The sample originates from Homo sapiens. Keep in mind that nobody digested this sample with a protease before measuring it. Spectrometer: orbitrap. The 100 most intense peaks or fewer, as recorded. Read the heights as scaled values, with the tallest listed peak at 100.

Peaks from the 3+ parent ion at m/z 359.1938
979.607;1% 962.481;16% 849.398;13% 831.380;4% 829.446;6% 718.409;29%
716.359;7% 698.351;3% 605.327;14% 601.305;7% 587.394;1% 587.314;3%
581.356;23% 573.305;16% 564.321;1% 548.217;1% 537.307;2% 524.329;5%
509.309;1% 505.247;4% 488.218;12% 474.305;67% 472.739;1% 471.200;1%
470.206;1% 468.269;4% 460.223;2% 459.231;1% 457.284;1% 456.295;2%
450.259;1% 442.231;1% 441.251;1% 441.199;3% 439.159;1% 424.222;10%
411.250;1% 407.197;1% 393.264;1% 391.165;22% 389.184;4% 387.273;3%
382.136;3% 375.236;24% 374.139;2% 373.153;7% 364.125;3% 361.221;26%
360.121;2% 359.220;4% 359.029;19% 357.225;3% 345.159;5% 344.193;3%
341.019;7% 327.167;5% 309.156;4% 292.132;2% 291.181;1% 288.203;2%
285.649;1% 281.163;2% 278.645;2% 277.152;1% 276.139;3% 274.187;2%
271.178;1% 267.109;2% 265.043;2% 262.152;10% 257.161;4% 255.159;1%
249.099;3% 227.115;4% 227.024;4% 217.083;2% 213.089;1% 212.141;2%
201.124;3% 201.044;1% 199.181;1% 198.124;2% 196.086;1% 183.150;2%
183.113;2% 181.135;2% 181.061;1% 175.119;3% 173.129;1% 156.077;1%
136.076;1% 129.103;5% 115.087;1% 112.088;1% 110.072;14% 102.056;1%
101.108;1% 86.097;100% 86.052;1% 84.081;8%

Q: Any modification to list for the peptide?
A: No, none to report.

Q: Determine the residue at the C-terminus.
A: Residue: leucine or isoleucine (L/I).

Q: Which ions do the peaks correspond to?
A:
* 288.203 = y2 +RI
* 387.273 = y3 +V
* 524.329 = y4 +H
* 581.356 = y5 +G
* 291.181 = y5++
* 718.409 = y6 +H
* 424.222 = y7++ +E
* 962.481 = y8 +D
* 345.159 = b6++
* 472.739 = b8++ +VR
* 271.178 = y2-NH3
* 564.321 = y5-NH3
* 829.446 = y7-H2O
* 201.124 = a2
* 364.125 = DEH-H2O internal
* 382.136 = DEH internal
* 439.159 = DEHG internal
* 450.259 = GHVR internal
* 86.097 = imm(L/I)
* 102.056 = imm(E)
* 110.072 = imm(H)
* 112.088 = imm(R-NH3)

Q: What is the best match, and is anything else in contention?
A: LDEHGHVRI
Match confidence: 0.85
Close rivals: LLDEHGHVR 0.15
More than one peptide fits the precursor and some of the fragments.

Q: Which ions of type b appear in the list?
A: b6 and b8.

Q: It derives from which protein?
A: Beta-adrenergic receptor kinase 1 (GRK2, P25098), residues 325 to 333.